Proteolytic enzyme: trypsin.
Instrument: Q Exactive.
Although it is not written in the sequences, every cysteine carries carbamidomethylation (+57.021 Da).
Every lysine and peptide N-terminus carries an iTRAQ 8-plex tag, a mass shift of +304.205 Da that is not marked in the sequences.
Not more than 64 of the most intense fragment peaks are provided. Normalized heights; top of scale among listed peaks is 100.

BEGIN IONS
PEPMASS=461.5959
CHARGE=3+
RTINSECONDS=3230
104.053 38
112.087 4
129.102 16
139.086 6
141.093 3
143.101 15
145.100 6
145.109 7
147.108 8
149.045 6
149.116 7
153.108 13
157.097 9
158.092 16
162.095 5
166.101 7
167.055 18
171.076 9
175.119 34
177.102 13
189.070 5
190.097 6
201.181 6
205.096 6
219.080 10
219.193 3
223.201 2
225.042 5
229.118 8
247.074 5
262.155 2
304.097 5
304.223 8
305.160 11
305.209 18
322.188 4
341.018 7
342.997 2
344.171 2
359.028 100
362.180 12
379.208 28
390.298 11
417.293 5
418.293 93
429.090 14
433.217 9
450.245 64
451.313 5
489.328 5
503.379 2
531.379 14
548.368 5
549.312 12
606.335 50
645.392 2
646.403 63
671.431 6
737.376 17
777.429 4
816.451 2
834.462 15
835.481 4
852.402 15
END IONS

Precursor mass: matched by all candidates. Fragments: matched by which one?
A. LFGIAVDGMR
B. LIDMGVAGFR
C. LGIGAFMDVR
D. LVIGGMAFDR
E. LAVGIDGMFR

LIDMGVAGFR (B).

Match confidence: 0.99
Ion assignments:
M immonium 104.05
R-NH3 immonium 112.09
internal GV-CO 129.10
internal GV 157.10
y1-NH3 158.09
y1 175.12
internal GF-CO 177.10
internal MG 189.07
internal GF 205.10
internal DM-CO 219.08
internal ID 229.12
internal DM 247.07
internal DMG 304.10
y2-NH3 305.16
y2 322.19
y3-NH3 362.18
y3 379.21
a1 390.30
b1 418.29
y4-NH3 433.22
y4 450.25
b2 531.38
y5 549.31
y6 606.34
b3 646.40
y7 737.38
b5-H2O 816.45
b5 834.46
y8 852.40